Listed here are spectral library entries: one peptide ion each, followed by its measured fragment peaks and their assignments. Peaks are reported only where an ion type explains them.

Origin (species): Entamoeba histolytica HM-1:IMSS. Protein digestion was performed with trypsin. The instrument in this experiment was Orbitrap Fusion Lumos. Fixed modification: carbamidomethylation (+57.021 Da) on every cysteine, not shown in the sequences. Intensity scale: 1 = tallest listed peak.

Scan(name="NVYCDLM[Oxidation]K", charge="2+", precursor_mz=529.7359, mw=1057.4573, ms2=[(129.102, 0.46, "y1-H2O"), (130.086, 0.10, "y1-NH3"), (136.076, 0.35, "imm. Y"), (147.113, 0.22, "y1"), (186.124, 1.00, "a2"), (214.119, 0.17, "b2"), (294.148, 0.13, "y2"), (407.233, 0.06, "y3"), (439.128, 0.13, "internal-YCD"), (522.259, 0.09, "y4"), (618.294, 0.11, "y5-CH4SO"), (682.290, 0.16, "y5"), (781.353, 0.41, "y6-CH4SO"), (845.352, 0.32, "y6")])
Assignment confidence: confident, 99%

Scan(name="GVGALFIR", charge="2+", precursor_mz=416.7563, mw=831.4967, ms2=[(101.071, 0.03, "internal-GA-CO"), (120.081, 0.03, "imm. F"), (129.066, 0.02, "internal-GA"), (129.102, 1.00, "a2"), (157.097, 0.21, "b2"), (158.094, 0.01, "y1-NH3"), (175.119, 0.12, "y1"), (214.119, 0.11, "b3"), (233.165, 0.02, "internal-LF-CO"), (242.150, 0.05, "internal-GAL"), (257.161, 0.04, "a4"), (261.160, 0.03, "internal-LF"), (271.176, 0.04, "y2-NH3"), (274.681, 0.02, "y4^2"), (285.156, 0.02, "b4"), (288.203, 0.03, "y2"), (389.218, 0.03, "internal-GALF"), (407.750, 0.07, "precursor-H2O^2"), (435.271, 0.14, "y3"), (531.327, 0.01, "y4-NH3"), (548.355, 0.18, "y4"), (619.392, 0.08, "y5"), (659.386, 0.02, "y6-NH3"), (676.412, 0.91, "y6")])
Assignment confidence: confident, 99%

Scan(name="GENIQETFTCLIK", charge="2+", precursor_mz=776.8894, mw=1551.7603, ms2=[(159.076, 0.28, "a2"), (187.071, 0.55, "b2"), (260.196, 0.14, "y2"), (273.120, 0.10, "a3"), (283.104, 0.08, "b3-H2O"), (301.114, 1.00, "b3"), (386.204, 0.28, "a4"), (414.199, 0.22, "b4"), (525.230, 0.08, "b5-NH3"), (533.312, 0.20, "y4"), (561.287, 0.09, "y9-H2O^2"), (634.361, 0.23, "y5"), (781.428, 0.26, "y6"), (882.474, 0.56, "y7"), (993.503, 0.11, "y8-H2O"), (1011.516, 0.67, "y8"), (1122.546, 0.45, "y9-NH3"), (1252.672, 0.14, "y10")])
Assignment confidence: confident, 99%

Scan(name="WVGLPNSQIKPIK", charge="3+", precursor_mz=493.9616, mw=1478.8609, ms2=[(159.092, 0.72, "imm. W"), (258.160, 0.79, "a2"), (260.197, 0.09, "y2"), (286.156, 0.11, "b2"), (299.135, 0.08, "internal-PNS"), (339.239, 0.07, "y3-H2O"), (343.177, 0.08, "b3"), (357.250, 0.35, "y3"), (427.193, 0.11, "internal-PNSQ"), (485.345, 0.16, "y4"), (503.805, 0.09, "y9-H2O^2"), (504.300, 0.21, "y9-NH3^2"), (512.811, 1.00, "y9^2"), (540.278, 0.13, "internal-PNSQI"), (598.427, 0.10, "y5"), (658.386, 0.11, "b12-H2O^2"), (813.518, 0.25, "y7"), (927.562, 0.19, "y8"), (1024.613, 0.36, "y9")])
Assignment confidence: confident, 99%